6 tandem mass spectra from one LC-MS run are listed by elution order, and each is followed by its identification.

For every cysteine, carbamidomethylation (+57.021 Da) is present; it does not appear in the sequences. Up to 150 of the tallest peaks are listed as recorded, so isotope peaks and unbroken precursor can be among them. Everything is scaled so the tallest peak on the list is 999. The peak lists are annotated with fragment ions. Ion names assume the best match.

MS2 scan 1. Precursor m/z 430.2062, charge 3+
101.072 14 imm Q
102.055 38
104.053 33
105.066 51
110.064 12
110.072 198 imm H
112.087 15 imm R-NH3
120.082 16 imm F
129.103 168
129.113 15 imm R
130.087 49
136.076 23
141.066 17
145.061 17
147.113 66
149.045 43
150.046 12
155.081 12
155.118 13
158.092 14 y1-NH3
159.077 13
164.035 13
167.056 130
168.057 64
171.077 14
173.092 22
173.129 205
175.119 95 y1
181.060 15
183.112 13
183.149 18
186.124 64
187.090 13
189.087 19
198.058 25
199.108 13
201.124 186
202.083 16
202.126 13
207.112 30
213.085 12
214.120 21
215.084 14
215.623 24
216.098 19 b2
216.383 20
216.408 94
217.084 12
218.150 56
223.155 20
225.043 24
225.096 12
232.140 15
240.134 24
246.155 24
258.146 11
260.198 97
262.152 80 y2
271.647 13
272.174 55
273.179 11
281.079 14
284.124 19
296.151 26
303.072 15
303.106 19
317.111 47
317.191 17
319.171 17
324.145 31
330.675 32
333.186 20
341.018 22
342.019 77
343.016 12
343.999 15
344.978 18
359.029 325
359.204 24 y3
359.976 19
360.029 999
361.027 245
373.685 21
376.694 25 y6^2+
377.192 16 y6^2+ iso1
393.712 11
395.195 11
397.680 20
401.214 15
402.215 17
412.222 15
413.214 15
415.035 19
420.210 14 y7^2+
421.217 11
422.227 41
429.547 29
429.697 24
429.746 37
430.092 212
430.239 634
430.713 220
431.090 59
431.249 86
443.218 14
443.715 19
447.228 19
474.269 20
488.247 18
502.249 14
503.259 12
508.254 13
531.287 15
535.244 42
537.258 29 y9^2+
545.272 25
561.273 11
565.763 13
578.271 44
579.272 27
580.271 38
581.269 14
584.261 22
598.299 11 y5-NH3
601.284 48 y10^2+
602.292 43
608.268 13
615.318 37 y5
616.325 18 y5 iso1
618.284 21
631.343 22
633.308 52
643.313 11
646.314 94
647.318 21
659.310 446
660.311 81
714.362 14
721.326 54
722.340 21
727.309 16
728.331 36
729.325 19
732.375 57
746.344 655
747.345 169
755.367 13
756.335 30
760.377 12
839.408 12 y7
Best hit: SQSFSHQQPSR
Probability correct: 0.90

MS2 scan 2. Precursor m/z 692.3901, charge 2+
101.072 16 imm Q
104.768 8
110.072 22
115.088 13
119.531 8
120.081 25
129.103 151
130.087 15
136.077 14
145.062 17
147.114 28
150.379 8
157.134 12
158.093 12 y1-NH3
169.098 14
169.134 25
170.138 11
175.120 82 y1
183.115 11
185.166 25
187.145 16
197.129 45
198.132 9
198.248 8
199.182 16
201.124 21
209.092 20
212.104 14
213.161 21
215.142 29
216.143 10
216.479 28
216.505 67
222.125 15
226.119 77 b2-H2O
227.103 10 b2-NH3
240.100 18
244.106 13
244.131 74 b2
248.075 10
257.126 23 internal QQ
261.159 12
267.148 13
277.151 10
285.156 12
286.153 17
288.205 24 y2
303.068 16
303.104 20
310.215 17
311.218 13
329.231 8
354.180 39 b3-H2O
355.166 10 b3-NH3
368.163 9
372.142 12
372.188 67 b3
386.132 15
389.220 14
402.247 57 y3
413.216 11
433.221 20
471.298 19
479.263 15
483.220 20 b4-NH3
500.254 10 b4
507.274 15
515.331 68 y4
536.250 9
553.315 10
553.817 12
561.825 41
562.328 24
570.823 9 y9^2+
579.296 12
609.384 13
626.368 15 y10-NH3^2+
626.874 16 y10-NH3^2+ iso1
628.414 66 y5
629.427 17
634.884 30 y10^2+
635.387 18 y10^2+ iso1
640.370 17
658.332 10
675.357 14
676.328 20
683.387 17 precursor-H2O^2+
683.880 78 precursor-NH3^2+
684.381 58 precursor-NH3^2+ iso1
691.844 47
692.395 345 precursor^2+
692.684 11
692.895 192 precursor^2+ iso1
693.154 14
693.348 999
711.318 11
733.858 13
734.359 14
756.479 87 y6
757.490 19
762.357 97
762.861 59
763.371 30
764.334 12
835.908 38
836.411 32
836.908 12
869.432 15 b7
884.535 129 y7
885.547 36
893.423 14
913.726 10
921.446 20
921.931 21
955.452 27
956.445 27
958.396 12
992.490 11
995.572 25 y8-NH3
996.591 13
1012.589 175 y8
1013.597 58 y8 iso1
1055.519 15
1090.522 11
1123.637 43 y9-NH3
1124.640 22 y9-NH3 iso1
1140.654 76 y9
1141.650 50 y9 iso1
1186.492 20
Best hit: DKQQQQLLNLR
Probability correct: 0.99

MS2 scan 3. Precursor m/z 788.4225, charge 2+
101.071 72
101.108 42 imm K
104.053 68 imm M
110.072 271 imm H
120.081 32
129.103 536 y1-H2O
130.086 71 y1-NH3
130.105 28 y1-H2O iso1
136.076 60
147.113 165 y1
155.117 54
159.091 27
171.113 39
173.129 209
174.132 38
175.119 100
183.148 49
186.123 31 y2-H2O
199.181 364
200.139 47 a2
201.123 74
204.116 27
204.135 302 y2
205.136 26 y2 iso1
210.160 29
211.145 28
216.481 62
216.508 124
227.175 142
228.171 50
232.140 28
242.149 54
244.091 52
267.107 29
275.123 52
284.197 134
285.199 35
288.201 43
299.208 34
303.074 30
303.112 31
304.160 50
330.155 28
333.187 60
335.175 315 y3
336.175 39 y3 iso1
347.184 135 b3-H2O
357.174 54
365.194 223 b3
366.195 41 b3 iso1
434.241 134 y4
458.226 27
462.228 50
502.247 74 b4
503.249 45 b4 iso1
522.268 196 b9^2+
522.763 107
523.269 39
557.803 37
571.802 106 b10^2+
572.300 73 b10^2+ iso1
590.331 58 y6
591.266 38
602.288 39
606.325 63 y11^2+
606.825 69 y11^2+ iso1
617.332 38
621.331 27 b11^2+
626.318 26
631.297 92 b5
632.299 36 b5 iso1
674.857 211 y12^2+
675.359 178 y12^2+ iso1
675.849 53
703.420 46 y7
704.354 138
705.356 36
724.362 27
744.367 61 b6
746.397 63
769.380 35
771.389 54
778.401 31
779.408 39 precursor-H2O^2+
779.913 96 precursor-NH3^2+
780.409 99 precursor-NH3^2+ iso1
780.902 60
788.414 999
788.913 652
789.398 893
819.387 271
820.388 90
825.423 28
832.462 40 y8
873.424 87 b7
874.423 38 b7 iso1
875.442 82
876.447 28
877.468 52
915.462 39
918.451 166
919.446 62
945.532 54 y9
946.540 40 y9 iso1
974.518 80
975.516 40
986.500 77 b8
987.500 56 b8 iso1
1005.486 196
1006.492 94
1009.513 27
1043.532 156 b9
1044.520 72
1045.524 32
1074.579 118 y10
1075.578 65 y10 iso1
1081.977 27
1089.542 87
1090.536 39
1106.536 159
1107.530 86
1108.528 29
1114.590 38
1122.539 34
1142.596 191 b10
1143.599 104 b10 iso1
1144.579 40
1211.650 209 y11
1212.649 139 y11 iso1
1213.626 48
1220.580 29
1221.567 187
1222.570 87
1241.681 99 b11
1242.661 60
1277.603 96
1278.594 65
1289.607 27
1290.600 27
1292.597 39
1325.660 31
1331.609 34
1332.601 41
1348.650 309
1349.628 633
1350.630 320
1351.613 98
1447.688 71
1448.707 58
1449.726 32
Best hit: NLHHELELGVVMGK
Probability correct: 0.99
Probably co-isolated: ILGADTSVDLEETGR (2+, m/z 788.40): y1 (175.119) | b2 (227.175) | y2 (232.140) | b3 (284.197) | y3 (333.187) | y4 (462.228) | y6 (704.354) | y7 (819.387) | y8 (918.451) | y9 (1005.486) | y10 (1106.536) | y11 (1221.567) | y12 (1292.597) | y13 (1349.628)

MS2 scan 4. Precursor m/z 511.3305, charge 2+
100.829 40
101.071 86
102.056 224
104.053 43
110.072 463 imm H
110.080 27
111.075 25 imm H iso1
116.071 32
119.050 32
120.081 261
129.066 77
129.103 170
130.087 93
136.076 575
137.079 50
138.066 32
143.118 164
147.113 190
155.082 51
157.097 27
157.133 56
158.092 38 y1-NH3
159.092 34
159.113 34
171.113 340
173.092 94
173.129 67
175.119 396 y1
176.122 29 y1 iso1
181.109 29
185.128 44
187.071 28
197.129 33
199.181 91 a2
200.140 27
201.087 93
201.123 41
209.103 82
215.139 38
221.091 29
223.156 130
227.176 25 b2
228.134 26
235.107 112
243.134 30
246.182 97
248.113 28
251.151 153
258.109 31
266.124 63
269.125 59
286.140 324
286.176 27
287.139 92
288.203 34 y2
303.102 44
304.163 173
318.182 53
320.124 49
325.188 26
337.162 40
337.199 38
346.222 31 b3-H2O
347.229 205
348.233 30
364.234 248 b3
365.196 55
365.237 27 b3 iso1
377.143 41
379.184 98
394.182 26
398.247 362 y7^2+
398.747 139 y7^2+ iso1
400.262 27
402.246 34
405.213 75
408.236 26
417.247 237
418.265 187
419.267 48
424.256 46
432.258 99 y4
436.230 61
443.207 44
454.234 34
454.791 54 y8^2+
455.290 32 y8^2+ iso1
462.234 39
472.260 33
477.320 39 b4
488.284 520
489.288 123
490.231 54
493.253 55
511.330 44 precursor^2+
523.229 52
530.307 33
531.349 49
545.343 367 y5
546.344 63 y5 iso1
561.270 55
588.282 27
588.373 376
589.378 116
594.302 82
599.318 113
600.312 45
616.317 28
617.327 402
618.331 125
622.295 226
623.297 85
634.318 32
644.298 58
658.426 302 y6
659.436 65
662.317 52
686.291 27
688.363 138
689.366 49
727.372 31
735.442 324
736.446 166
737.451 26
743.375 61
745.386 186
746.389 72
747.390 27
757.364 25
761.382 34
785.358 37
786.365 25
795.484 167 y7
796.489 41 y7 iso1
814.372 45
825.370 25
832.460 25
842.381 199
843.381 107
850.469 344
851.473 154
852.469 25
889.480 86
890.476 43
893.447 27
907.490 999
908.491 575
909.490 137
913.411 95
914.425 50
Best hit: ILHILGSIR
Probability correct: 0.99
Probably co-isolated: IGDFGLATVK (2+, m/z 510.79): y1 (147.113) | b2 (171.113) | y2 (246.182) | b3 (286.140) | y3 (347.229) | y4 (418.265) | b5 (490.231) | y5 (531.349) | y6 (588.373) | y7 (735.442) | y8 (850.469) | y9 (907.490)

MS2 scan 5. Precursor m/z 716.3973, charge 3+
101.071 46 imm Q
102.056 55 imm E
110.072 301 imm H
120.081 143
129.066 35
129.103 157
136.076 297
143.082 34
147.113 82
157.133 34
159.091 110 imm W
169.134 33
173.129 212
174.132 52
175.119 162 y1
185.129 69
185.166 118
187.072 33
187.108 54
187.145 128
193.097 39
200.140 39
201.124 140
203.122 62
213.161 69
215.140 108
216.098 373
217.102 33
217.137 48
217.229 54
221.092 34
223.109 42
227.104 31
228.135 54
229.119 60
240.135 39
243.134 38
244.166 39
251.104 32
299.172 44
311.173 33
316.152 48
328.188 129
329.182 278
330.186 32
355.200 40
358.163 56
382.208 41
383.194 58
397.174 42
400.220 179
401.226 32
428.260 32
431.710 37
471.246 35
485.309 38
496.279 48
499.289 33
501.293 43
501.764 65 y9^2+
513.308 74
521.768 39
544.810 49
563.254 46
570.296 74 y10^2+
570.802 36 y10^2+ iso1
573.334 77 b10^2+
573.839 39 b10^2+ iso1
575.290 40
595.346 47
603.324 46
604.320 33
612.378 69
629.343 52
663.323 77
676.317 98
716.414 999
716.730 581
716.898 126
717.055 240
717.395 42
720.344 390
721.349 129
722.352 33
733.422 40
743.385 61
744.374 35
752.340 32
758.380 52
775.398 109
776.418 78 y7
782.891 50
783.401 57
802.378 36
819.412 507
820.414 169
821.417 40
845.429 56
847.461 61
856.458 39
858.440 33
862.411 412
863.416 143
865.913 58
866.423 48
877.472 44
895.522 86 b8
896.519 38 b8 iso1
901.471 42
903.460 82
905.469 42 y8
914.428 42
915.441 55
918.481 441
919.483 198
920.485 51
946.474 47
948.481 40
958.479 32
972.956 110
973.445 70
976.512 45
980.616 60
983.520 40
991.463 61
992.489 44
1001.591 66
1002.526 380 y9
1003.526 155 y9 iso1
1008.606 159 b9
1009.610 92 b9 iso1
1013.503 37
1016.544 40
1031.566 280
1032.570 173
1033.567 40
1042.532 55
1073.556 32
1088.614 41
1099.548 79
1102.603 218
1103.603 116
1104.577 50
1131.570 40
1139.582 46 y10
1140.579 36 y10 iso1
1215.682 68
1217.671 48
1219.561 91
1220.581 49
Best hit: GRVPVLSWIHPESQATITR
Probability correct: 0.90
Probably co-isolated: TNLALVVGTNSWR (2+, m/z 715.89): b2 (216.098) | b3 (329.182) | b4 (400.220) | b5 (513.308) | b6 (612.378) | y5 (663.323) | y6 (720.344) | y7 (819.412) | y8 (918.481) | y9 (1031.566) | y10 (1102.603) | y11 (1215.682)

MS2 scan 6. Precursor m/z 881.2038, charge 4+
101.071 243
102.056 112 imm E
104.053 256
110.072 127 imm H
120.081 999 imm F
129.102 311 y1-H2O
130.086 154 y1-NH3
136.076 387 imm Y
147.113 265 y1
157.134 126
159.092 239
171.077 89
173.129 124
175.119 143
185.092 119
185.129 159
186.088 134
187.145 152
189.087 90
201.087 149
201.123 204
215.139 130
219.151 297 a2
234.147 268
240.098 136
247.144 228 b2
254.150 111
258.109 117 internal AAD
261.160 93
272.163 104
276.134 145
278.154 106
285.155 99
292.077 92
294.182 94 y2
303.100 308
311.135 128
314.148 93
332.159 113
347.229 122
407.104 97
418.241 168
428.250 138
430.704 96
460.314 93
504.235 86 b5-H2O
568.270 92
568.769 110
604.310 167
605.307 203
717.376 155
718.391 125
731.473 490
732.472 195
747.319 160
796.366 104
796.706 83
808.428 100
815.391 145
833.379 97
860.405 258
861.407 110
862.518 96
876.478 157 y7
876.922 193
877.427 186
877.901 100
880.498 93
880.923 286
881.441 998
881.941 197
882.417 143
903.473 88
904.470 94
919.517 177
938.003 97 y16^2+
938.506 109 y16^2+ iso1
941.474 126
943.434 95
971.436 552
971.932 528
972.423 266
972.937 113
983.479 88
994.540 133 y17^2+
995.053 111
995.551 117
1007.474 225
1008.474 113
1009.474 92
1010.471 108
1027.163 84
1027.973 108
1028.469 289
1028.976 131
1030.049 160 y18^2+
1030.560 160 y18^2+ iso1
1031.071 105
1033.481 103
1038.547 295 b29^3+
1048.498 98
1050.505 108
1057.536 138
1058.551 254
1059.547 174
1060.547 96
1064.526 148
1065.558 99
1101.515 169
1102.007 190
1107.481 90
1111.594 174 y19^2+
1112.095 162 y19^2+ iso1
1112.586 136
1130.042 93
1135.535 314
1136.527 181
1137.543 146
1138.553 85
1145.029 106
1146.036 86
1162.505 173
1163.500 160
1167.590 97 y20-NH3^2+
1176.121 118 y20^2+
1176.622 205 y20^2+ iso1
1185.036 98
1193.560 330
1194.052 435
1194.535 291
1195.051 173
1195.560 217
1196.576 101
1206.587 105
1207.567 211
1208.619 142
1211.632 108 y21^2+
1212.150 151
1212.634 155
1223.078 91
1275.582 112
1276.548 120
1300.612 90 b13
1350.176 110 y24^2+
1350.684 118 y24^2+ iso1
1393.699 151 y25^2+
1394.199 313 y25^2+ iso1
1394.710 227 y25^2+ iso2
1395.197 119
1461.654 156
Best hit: VFTSSTISGGYAEYALAADHTVYKLPEKLDFK
Probability correct: 0.90

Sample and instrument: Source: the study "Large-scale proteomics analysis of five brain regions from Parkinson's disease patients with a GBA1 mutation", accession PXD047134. The sample material stems from Homo sapiens. Recorded for this sample: material: brain tissue; clinical group: idiopathic Parkinson's disease. The peptides come from proteins digested with trypsin. The fragmentation method was HCD, and the measurements were made on Q Exactive HF.